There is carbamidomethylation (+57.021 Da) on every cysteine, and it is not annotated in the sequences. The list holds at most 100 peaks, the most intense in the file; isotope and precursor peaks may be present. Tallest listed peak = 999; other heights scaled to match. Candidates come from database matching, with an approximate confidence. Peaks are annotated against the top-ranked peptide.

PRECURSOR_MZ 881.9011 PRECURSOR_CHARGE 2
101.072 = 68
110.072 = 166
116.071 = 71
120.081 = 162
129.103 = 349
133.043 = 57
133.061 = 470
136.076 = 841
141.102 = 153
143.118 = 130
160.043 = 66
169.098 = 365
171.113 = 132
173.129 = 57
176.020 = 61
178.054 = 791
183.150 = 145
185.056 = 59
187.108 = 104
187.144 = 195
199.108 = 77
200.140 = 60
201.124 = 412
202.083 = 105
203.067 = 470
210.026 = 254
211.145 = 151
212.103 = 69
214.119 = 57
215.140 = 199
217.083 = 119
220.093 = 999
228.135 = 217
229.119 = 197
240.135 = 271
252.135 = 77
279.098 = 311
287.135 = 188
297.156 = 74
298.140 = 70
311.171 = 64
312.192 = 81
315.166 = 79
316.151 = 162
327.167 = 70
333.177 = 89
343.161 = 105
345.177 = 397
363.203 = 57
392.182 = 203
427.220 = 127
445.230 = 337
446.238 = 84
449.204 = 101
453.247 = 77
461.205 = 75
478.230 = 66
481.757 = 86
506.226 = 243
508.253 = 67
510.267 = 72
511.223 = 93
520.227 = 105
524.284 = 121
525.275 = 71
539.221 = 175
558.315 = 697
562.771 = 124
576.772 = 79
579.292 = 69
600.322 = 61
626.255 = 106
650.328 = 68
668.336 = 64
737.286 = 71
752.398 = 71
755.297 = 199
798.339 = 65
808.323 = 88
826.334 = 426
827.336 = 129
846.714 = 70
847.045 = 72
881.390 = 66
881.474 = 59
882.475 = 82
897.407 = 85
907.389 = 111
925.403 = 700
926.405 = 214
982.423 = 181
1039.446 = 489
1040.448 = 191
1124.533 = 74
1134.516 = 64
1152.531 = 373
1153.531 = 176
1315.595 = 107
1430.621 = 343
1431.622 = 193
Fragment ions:
| m/z | ion |
|---|---|
| 133.061 | y_1 +N |
| 220.093 | y_2 +S |
| 333.177 | y_3 +I |
| 539.221 | b_6 |
| 626.255 | b_7 +S |
| 755.297 | b_8 +E |
| 826.334 | b_9 +A |
| 925.403 | b_10 +V |
| 982.423 | b_11 +G |
| 1039.446 | b_12 +G |
| 520.227 | b_12++ |
| 1152.531 | b_13 +L |
| 576.772 | b_13++ |
| 1315.595 | b_14 +Y |
| 1430.621 | b_15 +D |
| 202.083 | y_2-H2O |
| 203.067 | y_2-NH3 |
| 315.166 | y_3-H2O |
| 316.151 | y_3-NH3 |
| 737.286 | b_8-H2O |
| 808.323 | b_9-H2O |
| 907.389 | b_10-H2O |
| 511.223 | b_12-H2O++ |
| 1134.516 | b_13-H2O |
| 798.339 | a_9 |
| 897.407 | a_10 |
| 1124.533 | a_13 |
| 143.118 | int(AV-CO) |
| 171.113 | int(AV) |
| 173.129 | int(IS-CO) |
| 201.124 | int(IS) |
| 214.119 | int(VGG) |
| 217.083 | int(SE) |
| 228.135 | int(AVG) |
| 229.119 | int(DI) |
| 279.098 | int(YD) |
| 392.182 | int(LYD) |
| 449.204 | int(GLYD) |
| 110.072 | Imm-H |
| 136.076 | Imm-Y |
| 827.336 | b_9 M+1 |
| 926.405 | b_10 M+1 |
| 1040.448 | b_12 M+1 |
| 1153.531 | b_13 M+1 |
| 1431.622 | b_15 M+1 |
Best candidate: GSAGEHSEAVGGLYDISN (prob. 99%)
PTMs: none; Elemental formula: C73H111N21O30; Calculated mass: 1761.7806 Da; Error: +4.0 ppm; Intensity explained: 56%; Peptide ends: one end was not made by the enzyme

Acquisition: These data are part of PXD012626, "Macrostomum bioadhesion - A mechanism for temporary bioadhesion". In terms of species, the sample is from Macrostomum lignano. Digestion enzyme: Lys-N. For these measurements the instrument was Q Exactive and fragmentation was done by HCD.